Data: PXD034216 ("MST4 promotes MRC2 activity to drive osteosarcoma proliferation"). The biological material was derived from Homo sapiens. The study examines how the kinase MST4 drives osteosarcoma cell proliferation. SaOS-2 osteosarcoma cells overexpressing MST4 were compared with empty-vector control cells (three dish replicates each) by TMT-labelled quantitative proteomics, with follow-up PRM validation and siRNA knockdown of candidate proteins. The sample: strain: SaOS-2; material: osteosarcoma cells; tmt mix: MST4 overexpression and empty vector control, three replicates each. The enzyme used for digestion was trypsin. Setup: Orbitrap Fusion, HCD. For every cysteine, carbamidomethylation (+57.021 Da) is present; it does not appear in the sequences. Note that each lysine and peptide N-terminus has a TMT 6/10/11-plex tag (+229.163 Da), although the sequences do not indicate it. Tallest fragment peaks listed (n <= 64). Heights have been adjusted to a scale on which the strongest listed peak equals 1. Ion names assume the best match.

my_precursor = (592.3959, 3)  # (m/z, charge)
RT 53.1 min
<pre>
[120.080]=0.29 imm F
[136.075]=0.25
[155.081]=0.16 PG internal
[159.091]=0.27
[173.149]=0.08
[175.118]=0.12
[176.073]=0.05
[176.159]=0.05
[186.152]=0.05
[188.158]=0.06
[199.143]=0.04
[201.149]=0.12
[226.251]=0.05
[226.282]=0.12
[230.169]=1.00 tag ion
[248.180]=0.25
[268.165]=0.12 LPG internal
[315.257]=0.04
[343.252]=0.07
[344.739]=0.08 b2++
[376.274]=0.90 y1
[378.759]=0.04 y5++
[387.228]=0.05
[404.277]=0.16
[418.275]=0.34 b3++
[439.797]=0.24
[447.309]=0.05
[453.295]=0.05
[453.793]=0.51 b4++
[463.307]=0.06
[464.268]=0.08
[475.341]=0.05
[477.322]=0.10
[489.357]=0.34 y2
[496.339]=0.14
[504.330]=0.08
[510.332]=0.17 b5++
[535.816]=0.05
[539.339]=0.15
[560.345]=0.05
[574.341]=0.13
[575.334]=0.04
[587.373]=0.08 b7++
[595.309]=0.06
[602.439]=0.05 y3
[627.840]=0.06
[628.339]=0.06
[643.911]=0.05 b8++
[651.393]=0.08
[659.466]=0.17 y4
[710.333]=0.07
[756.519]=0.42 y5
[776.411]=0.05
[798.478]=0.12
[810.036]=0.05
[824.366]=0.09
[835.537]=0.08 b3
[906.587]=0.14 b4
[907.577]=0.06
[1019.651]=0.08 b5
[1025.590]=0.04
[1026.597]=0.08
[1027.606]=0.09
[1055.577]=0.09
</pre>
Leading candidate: KTFALPGIIK 99%
Elemental formula: C77[13C]12H150N15[15N]3O18
Calculated monoisotopic mass: 1774.1689 Da
Explained intensity: 55%
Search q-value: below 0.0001
Taxon: Homo sapiens
Neutral mass: 1774.166 Da